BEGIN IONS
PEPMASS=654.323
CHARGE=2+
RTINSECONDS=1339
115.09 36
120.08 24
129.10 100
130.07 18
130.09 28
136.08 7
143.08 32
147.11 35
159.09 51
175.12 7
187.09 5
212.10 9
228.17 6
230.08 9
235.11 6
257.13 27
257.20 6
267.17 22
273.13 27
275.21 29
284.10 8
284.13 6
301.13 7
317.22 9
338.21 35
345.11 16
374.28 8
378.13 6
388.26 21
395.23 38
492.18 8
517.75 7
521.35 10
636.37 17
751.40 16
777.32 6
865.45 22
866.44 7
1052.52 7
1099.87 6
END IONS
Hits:
#1 AANWNDDFVKK: 99%
Mods: none | Chemical formula: C59H86N16O18 | Theoretical neutral mass: 1306.6306 Da | Precursor neutral mass: 1306.631 Da
Peak labels:
y1 +K 147.11
y2 +K 275.21
y3 +V 374.28
y4 +F 521.35
y5 +D 636.37
y6 +D 751.40
y7 +N 865.45
b2 +AA 143.08
b3 +N 257.13
y1-H2O 129.10
y1-NH3 130.09
y2-H2O 257.20
y8-NH3++ 517.75
a2 115.09
internal VK 228.17
internal ND 230.08
internal NW-CO 273.13
internal NW 301.13
internal NDD 345.11
internal DDF 378.13
immonium F 120.08
immonium W 159.09

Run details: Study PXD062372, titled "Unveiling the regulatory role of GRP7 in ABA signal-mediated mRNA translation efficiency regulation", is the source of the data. The specimen is from Arabidopsis thaliana. Experimental condition: material: seedlings, 3 days old; strain: Col-0; genotype: pACTIN2::FLAG-eL18y transgenic; extract: anti-FLAG immunoprecipitate; method: in-gel digest, nanoLC-MS/MS Q Exactive. Enzyme: trypsin. Fragmentation: HCD.